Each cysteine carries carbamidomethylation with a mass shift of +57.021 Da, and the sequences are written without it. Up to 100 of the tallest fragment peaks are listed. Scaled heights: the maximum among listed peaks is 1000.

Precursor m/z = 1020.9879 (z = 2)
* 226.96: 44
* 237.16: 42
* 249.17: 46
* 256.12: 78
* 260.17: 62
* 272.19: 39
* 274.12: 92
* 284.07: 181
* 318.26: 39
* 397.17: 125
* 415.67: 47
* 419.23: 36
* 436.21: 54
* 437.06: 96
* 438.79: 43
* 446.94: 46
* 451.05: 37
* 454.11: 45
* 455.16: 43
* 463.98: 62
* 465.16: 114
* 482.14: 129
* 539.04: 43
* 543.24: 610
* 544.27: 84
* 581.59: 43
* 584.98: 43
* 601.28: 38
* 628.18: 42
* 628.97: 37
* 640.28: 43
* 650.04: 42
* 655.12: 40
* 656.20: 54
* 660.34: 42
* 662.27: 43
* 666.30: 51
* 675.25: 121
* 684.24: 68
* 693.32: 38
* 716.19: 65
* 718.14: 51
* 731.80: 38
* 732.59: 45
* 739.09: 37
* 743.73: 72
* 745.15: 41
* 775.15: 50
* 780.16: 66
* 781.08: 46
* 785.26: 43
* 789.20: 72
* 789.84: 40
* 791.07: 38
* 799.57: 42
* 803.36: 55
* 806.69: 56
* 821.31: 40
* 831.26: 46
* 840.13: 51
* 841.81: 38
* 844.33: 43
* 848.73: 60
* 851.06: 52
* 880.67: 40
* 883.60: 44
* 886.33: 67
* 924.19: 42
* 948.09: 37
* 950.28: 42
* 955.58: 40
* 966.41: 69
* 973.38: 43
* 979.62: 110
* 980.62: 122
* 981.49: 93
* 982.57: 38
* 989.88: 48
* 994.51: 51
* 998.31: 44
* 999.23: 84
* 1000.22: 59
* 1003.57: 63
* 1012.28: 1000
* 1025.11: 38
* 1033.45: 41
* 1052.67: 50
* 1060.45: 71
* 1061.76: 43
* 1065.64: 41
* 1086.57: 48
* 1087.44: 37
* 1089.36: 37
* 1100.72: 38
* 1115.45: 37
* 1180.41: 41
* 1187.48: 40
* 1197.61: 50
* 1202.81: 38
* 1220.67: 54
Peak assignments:
260.17 → y_2 +IK
543.24 → y_4 +PW
844.33 → y_7 +TSI
1060.45 → y_9 +SE
482.14 → b_4
821.31 → b_7 +PEL
955.58 → y_8-H2O
465.16 → b_4-NH3
803.36 → b_7-H2O
1180.41 → b_10-NH3
454.11 → a_4
1012.28 → p-H2O++
544.27 → y_4 iso1
Candidate peptides:
- QSEHPELCSETSIPWIK (prob. 99%)
Modified residues: only the fixed ones
Calculated monoisotopic mass: 2039.9622 Da
Precursor mass error: -0.5 ppm
Backbone bonds with an ion: 6 of 16
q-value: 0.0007
Source protein: Secretory phospholipase A2 receptor (PLA2R1, Q13018)
Observed mass: 2039.961 Da

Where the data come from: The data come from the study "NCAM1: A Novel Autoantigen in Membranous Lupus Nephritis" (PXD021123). Taxon: Homo sapiens. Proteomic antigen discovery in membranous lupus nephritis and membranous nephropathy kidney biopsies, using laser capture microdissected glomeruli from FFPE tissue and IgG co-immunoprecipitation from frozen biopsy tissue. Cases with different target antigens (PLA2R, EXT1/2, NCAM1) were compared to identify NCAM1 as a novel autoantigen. Enzyme: trypsin. Recorded on Orbitrap Fusion Lumos. Fragment masses are of low resolution, good to about 0.5 m/z.